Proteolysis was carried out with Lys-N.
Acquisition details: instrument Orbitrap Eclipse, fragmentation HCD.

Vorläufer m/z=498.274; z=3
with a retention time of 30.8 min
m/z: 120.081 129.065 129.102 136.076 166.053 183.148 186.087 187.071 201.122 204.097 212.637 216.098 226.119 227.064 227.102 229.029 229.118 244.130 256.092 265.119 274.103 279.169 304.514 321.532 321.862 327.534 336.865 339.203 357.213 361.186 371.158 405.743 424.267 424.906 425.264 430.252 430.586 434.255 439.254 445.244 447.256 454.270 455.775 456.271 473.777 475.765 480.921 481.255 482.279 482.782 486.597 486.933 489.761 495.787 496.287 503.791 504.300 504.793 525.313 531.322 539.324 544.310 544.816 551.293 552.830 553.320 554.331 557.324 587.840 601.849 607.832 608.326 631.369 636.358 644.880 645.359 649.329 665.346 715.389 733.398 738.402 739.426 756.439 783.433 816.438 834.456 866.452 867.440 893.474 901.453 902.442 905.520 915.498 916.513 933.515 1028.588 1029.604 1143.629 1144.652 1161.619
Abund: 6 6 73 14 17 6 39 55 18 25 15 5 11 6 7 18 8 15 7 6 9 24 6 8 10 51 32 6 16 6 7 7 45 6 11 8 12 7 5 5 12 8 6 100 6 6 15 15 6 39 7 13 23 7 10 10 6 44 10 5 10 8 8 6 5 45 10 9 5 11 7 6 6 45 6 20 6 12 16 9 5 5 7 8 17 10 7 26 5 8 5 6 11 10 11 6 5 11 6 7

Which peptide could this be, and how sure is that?
KN(+0.98)IVTPRTPPPSQG
Chance of being right: 99%
Other candidates: none

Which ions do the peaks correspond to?
y2: 204.097
b2: 244.130
b3: 357.213
b5: 557.324
b5²⁺: 279.169
b7²⁺: 405.743
b8²⁺: 456.271
b9²⁺: 504.793
b10²⁺: 553.320
b11²⁺: 601.849
b12²⁺: 645.359
y2-H2O: 186.087
y2-NH3: 187.071
y3-NH3: 274.103
y4-NH3: 371.158
b2-H2O: 226.119
b2-NH3: 227.102
b3-H2O: 339.203
b4-NH3: 439.254
b5-H2O: 539.324
b8-H2O²⁺: 447.256
b9-H2O²⁺: 495.787
b9-NH3²⁺: 496.287
b10-H2O²⁺: 544.310
b10-NH3²⁺: 544.816
b12-H2O²⁺: 636.358

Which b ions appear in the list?
b2, b3, b5, b7, b8, b9, b10, b11 and b12.